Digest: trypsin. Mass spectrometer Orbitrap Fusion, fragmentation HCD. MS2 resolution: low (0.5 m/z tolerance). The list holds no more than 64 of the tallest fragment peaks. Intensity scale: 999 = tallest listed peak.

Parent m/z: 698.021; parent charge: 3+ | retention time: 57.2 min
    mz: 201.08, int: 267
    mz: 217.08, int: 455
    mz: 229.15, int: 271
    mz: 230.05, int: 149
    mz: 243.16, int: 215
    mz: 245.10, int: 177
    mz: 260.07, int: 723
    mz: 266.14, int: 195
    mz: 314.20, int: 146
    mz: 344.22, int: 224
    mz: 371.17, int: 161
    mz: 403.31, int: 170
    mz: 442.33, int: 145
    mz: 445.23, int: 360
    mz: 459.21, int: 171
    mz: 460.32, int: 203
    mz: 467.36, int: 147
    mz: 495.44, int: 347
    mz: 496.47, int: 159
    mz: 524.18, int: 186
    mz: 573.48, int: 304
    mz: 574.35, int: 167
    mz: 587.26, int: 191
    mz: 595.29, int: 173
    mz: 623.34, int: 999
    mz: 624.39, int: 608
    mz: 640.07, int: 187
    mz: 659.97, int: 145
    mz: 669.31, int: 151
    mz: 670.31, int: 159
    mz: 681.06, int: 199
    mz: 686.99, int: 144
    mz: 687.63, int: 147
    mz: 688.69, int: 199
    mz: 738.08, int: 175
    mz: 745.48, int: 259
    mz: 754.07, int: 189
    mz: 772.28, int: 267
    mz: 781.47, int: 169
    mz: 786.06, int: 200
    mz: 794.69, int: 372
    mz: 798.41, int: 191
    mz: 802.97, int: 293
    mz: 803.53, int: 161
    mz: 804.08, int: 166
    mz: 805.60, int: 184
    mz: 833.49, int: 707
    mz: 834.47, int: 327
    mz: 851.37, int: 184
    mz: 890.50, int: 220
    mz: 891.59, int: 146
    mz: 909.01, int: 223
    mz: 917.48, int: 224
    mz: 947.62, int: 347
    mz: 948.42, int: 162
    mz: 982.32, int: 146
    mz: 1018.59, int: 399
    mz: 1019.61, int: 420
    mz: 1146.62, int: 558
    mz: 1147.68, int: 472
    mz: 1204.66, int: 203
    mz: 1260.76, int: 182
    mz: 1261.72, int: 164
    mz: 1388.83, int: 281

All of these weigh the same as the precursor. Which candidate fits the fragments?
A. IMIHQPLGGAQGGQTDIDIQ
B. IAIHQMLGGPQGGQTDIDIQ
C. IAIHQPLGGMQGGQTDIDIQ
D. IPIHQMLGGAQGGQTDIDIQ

Option A: IMIHQPLGGAQGGQTDIDIQ.

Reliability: almost certain
Ion assignments:
* 217.08 = a2+
* 243.16 = y2-NH3+
* 245.10 = b2+
* 260.07 = y2+
* 495.44 = b4+
* 623.34 = b5+
* 745.48 = b15++
* 802.97 = b16++
* 833.49 = b7+
* 834.47 = b7+ iso1
* 890.50 = b8+
* 891.59 = b8+ iso1
* 947.62 = b9+
* 1018.59 = b10+
* 1146.62 = b11+
* 1147.68 = b11+ iso1
* 1260.76 = b13+
* 1261.72 = b13+ iso1
* 1388.83 = b14+